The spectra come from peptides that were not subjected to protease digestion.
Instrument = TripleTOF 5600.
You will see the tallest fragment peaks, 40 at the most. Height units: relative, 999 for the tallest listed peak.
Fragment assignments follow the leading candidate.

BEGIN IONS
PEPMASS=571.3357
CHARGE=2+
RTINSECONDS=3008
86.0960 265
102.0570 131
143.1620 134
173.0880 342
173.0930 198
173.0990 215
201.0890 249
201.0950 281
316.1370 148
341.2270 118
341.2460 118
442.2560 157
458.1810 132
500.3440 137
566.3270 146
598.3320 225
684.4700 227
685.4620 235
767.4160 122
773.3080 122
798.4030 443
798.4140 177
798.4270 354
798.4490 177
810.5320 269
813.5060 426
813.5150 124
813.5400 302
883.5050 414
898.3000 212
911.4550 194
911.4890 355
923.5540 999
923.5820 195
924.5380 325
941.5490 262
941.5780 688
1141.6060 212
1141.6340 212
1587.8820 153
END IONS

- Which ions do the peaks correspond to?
  500.3440: y4, 684.4700: y6 +IA, 813.5150: y7 +E, 941.5780: y8 +Q, 201.0890: b2 +AE, 458.1810: b4 +QE, 798.4140: b7 +IAR, 911.4890: b8 +L, 923.5540: y8-H2O, 924.5380: y8-NH3, 173.0930: a2, 341.2270: internal IAR, 86.0960: imm(L/I)

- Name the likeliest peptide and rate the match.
  AEQEIARLVL - 0.99

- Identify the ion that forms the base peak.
  Assignment for m/z 923.5540: y8-H2O, i.e. the last 8 residues (QEIARLVL), charge 1+ after loss of water.

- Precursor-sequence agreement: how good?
  Calculation gives m/z 571.3324, hence an error of +5.8 ppm.

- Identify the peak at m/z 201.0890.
  The peak at m/z 201.0890 comes from b2, that is, the first 2 residues (AE), charge 1+.